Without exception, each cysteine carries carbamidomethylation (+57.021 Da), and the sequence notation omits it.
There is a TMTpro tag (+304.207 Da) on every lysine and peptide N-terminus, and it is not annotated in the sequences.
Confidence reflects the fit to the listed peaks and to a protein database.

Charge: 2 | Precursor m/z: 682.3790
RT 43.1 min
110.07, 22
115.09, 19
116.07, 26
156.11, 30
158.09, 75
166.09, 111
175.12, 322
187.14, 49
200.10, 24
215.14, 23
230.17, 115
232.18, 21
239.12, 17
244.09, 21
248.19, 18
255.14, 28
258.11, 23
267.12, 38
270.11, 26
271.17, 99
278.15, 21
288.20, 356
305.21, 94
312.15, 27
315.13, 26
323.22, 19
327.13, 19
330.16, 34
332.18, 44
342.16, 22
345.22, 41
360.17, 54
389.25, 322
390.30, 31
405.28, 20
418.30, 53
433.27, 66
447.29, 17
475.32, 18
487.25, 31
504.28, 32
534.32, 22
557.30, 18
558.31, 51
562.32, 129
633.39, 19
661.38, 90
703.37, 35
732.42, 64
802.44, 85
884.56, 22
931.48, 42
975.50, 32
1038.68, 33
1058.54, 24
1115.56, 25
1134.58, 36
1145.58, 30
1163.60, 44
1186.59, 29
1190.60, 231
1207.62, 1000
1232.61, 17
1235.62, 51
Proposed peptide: QEVAQDTLR, probability 99%
Elemental formula: C51[13C]7H99N15[15N]2O20; Calculated mass: 1362.7428 Da; Matched intensity: 47%; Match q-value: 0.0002; Protein's organism: Mus musculus; Neutral mass: 1362.743 Da; Order not fixed by the main ion series: none
Peak identities: 158.09 -> y1-NH3; 175.12 -> y1; 187.14 -> int. TL-CO; 200.10 -> int. AQ; 215.14 -> int. TL; 244.09 -> int. QD; 271.17 -> y2-NH3; 288.20 -> y2; 305.21 -> cleaved tag; 312.15 -> int. DTL-H2O; 315.13 -> int. AQD; 330.16 -> int. DTL; 389.25 -> y3; 405.28 -> a1; 433.27 -> b1; 487.25 -> y4-NH3; 504.28 -> y4; 534.32 -> a2; 562.32 -> b2; 633.39 -> a3; 661.38 -> b3; 703.37 -> y6; 732.42 -> b4; 802.44 -> y7; 931.48 -> y8; 975.50 -> b6; 1058.54 -> b7-H2O

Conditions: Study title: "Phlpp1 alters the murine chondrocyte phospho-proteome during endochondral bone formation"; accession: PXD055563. Species of origin: Mus musculus. Peptides were produced with trypsin as the protease. The mass spectrometer used for acquisition was Orbitrap Fusion Lumos.